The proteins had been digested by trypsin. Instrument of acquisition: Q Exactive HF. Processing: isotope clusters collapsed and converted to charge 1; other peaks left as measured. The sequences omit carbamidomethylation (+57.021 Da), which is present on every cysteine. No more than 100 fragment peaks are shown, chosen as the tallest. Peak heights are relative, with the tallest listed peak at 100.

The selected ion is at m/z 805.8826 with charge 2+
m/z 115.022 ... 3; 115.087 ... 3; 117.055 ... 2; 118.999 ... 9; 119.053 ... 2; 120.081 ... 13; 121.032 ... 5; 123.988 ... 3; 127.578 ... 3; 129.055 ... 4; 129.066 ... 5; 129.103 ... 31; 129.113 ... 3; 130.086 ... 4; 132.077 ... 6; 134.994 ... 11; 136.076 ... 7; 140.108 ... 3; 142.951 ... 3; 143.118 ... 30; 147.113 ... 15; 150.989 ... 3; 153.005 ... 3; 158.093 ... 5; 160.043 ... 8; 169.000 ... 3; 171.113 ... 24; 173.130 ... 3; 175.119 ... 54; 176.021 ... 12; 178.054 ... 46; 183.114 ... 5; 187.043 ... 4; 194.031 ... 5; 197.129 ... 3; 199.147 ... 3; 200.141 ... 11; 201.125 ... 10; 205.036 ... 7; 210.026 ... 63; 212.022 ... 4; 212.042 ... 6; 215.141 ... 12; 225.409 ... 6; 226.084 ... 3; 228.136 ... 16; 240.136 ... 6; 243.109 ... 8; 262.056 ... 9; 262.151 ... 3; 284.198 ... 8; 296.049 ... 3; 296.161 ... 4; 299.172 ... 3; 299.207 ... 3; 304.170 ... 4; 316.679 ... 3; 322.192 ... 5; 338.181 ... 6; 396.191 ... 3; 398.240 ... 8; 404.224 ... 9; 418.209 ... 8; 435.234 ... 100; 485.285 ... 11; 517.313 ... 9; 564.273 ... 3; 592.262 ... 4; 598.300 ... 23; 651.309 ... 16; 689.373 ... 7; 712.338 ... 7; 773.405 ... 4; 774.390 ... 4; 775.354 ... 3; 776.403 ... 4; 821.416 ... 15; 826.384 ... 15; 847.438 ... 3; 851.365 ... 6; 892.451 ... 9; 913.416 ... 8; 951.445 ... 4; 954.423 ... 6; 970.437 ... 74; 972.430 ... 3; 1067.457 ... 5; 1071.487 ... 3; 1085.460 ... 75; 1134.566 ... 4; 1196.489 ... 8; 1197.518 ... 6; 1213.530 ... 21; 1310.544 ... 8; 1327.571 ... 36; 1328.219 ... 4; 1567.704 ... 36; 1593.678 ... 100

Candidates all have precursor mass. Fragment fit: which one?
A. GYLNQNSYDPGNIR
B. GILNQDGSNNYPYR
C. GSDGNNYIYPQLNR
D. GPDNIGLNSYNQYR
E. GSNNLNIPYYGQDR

B - GILNQDGSNNYPYR.

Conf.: 99%
What each peak is:
imm R: 129.113
imm Y: 136.076
a2: 143.118
y1-NH3: 158.093
b2: 171.113
y1: 175.119
int LN-CO: 200.141
int LN: 228.136
int NQ: 243.109
b3: 284.198
y2: 338.181
b4: 398.240
y3-NH3: 418.209
y3: 435.234
y4: 598.300
y5: 712.338
y6: 826.384
y7: 913.416
y8: 970.437
y9-H2O: 1067.457
y9: 1085.460
y10-NH3: 1196.489
y10: 1213.530
y11-NH3: 1310.544
y11: 1327.571